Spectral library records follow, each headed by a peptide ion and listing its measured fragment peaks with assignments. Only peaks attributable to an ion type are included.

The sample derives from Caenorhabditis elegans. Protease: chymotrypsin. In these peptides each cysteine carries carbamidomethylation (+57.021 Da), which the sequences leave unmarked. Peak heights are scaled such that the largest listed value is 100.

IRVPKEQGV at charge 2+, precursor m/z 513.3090
101.071 [5] (Imm-Q)
102.055 [12] (Imm-E)
118.086 [11] (y1)
157.097 [3] (y2-H2O)
175.108 [16] (y2)
197.129 [3] (internal VP)
226.155 [18] (internal PK)
240.098 [12] (internal EQ-H2O)
253.166 [47] (b2-NH3)
258.109 [8] (internal EQ)
270.193 [38] (b2)
285.156 [25] (y3-H2O)
297.708 [4] (b5++)
303.167 [10] (y3)
325.224 [5] (internal VPK)
337.188 [5] (internal PKE-H2O)
341.267 [20] (a3)
355.199 [4] (internal PKE)
369.262 [54] (b3)
414.199 [3] (y4-H2O)
438.319 [4] (a4)
449.286 [3] (b4-NH3)
454.268 [4] (internal VPKE)
466.315 [11] (b4)
483.258 [3] (internal PKEQ)
504.304 [10] (precursor-H2O++)
560.305 [5] (y5)
594.410 [63] (b5)
639.348 [5] (y6-H2O)
657.357 [19] (y6)
695.458 [31] (a6)
705.442 [100] (b6-H2O)
723.453 [70] (b6)
738.421 [3] (y7-H2O)
739.401 [3] (y7-NH3)
756.426 [9] (y7)
823.515 [4] (a7)
833.500 [9] (b7-H2O)
851.511 [32] (b7)
890.523 [8] (b8-H2O)
895.500 [4] (y8-NH3)
908.533 [14] (b8)
912.528 [3] (y8)
Chance of being right: 99%

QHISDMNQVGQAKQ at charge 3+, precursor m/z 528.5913
147.077 [28] (y1)
248.115 [18] (b2-H2O)
249.099 [47] (b2-NH3)
257.125 [25] (internal GQA)
266.125 [25] (b2)
275.172 [39] (y2)
285.156 [13] (internal QVG)
346.209 [28] (y3)
356.193 [14] (internal VGQA)
362.183 [19] (b3-NH3)
379.209 [23] (b3)
385.219 [8] (internal GQAK)
449.215 [10] (b4-NH3)
456.257 [7] (y4-H2O)
474.266 [12] (y4)
514.264 [9] (y5-NH3)
531.289 [100] (y5)
563.258 [41] (b5-H2O)
581.268 [42] (b5)
630.358 [34] (y6)
684.312 [6] (a6)
694.299 [9] (b6-H2O)
712.309 [41] (b6)
741.391 [7] (y7-NH3)
808.341 [20] (b7-H2O)
826.352 [33] (b7)
936.402 [17] (b8-H2O)
937.385 [20] (b8-NH3)
954.412 [14] (b8)
Chance of being right: 99%

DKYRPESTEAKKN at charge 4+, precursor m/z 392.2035
133.061 [22] (y1)
136.076 [33] (Imm-Y)
226.119 [56] (b2-H2O)
244.130 [43] (b2)
261.156 [76] (y2)
328.235 [12] (internal AKK)
372.225 [27] (y3-NH3)
389.251 [36] (y3)
407.195 [9] (b3)
443.262 [58] (y4-NH3)
457.278 [8] (internal EAKK)
460.289 [69] (y4)
470.236 [8] (internal RPES)
546.268 [100] (b4-NH3)
563.295 [35] (b4)
571.321 [17] (y5-H2O)
572.304 [13] (y5-NH3)
589.331 [18] (y5)
690.374 [7] (y6)
761.394 [27] (a6)
771.380 [9] (b6-H2O)
789.390 [39] (b6)
858.411 [29] (b7-H2O)
876.421 [23] (b7)
949.474 [16] (a8)
959.459 [22] (b8-H2O)
977.468 [10] (b8)
1106.513 [7] (b9)
Chance of being right: 99%

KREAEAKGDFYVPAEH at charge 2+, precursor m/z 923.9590
156.077 [76] (y1)
169.097 [18] (internal PA)
267.109 [39] (y2-H2O)
285.120 [26] (y2)
298.140 [26] (internal PAE)
320.125 [6] (internal GDF)
356.157 [12] (y3)
453.210 [84] (y4)
552.277 [9] (y5)
614.329 [14] (b5)
648.324 [8] (b11++)
697.864 [6] (b12++)
813.460 [12] (b7)
985.508 [45] (b9)
1267.649 [38] (a11)
1295.642 [21] (b11)
1366.714 [100] (a12)
1394.709 [36] (b12)
1663.847 [12] (a15)
1691.842 [11] (b15)
Chance of being right: 99%

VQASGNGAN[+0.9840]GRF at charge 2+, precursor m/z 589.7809
159.077 [2] (internal AS)
166.087 [1] (y1)
172.108 [5] (internal QA-CO)
200.104 [5] (internal QA)
200.140 [6] (a2)
211.108 [28] (b2-NH3)
228.135 [69] (b2)
259.104 [2] (internal SGN)
269.125 [2] (internal QAS-H2O)
287.136 [2] (internal QAS)
299.172 [12] (b3)
305.162 [3] (y2-NH3)
316.126 [2] (internal SGNG)
322.188 [2] (y2)
329.158 [2] (internal N[+0.9840]GR)
362.184 [1] (y3-NH3)
379.210 [100] (y3)
494.238 [36] (y4)
548.249 [2] (y5-NH3)
565.275 [8] (y5)
605.271 [3] (y6-NH3)
622.297 [19] (y6)
719.314 [4] (y7-NH3)
736.339 [8] (y7)
776.336 [4] (y8-NH3)
793.362 [20] (y8)
862.383 [2] (y9-H2O)
863.374 [1] (y9-NH3)
880.393 [38] (y9)
933.420 [6] (y10-H2O)
951.431 [77] (y10)
1061.480 [13] (y11-H2O)
1062.465 [8] (y11-NH3)
1079.488 [3] (y11)
Chance of being right: 99%

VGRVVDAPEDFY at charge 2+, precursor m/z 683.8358
120.081 [75] (Imm-F)
129.102 [36] (a2)
136.076 [22] (Imm-Y)
169.097 [8] (internal AP)
182.081 [21] (y1)
199.108 [8] (internal PE-CO)
227.103 [17] (internal PE)
235.108 [23] (internal DF-CO)
263.103 [5] (internal DF)
286.139 [6] (internal VDA)
296.172 [6] (b3-NH3)
313.199 [12] (b3)
329.150 [13] (y2)
342.130 [50] (internal PED)
385.210 [6] (internal VVDA)
397.732 [5] (b8++)
483.341 [4] (a5)
511.336 [11] (b5)
626.363 [100] (b6)
670.271 [5] (y5)
679.388 [5] (b7-H2O)
697.401 [66] (b7)
895.502 [11] (a9)
923.499 [15] (b9)
1038.524 [99] (b10)
1185.594 [5] (b11)
Chance of being right: 99%